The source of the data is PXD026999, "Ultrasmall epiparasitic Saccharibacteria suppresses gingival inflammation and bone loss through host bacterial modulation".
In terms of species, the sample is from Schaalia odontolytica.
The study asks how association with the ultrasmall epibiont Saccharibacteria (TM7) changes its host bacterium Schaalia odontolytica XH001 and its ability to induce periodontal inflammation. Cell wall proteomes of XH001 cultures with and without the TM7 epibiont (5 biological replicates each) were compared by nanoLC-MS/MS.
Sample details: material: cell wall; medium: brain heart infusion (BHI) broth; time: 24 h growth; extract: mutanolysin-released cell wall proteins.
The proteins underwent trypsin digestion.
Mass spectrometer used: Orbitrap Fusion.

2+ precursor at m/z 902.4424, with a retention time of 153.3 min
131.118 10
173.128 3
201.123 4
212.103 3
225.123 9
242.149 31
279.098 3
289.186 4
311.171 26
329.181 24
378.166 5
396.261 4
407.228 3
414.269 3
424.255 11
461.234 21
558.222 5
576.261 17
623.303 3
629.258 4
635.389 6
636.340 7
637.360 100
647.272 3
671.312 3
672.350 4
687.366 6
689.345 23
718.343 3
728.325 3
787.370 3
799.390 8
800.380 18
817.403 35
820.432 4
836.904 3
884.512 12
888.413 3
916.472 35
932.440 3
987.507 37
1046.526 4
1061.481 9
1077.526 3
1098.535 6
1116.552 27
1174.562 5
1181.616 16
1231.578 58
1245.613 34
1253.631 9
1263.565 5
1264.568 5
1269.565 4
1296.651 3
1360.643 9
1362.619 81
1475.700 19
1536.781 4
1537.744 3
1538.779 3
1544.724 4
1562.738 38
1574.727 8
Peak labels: 289.186 y3, 461.234 y5, 576.261 y6, 689.345 y7, 817.403 y8, 916.472 y9, 987.507 y10, 1116.552 y11, 1231.578 y12, 1362.619 y13, 1475.700 y14, 1562.738 y15, 242.149 b2, 329.181 b3, 888.413 b8, 201.123 y2-NH3, 799.390 y8-H2O, 800.380 y8-NH3, 1544.724 y15-H2O, 225.123 b2-NH3, 311.171 b3-H2O, 424.255 b4-H2O, 671.312 b6-NH3
Best candidate: LQSIMDEAVQLDGDAAK [0.99]
Mods: none | Formula: C75H126N20O29S | Theoretical neutral mass: 1802.8720 Da | Intensity explained: 62% | Cleavages seen: 12 of 16 | Neutral mass: 1802.870 Da | Order not shown by the fragments: L1-Q2, G13-D14, A15-K17